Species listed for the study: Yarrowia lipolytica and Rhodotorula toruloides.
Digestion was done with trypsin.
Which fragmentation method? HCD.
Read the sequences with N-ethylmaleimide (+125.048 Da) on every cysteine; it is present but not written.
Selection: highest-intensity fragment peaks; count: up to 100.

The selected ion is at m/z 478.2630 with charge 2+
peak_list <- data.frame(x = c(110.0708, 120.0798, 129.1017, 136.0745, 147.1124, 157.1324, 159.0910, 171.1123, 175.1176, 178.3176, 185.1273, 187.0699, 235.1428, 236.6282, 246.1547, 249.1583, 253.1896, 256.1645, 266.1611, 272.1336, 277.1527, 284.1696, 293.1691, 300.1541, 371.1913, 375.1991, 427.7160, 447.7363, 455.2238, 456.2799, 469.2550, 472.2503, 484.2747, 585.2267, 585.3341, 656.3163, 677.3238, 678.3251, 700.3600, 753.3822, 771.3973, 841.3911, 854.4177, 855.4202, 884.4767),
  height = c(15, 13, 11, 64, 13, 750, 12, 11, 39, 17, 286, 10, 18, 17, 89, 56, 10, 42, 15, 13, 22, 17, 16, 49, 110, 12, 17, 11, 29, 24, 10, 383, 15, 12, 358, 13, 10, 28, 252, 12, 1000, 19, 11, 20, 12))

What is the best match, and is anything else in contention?
AIADLPEAR, 99%

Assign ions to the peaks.
771.3973 [y7], 157.1324 [a2], 472.2503 [y4], 585.3341 [y5], 185.1273 [b2], 700.3600 [y6], 371.1913 [b4], 246.1547 [y2], 300.1541 [IAD internal], 256.1645 [b3], 175.1176 [y1], 455.2238 [y4-17], 456.2799 [a5], 236.6282 [y4^2+], 293.1691 [y5^2+], 484.2747 [b5], 375.1991 [y3], 753.3822 [y7-18], 884.4767 [y8], 187.0699 [AD internal], 469.2550 [parent-18^2+]

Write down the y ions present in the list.
y1, y2, y3, y4, y5, y6, y7 and y8.

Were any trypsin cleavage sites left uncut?
None.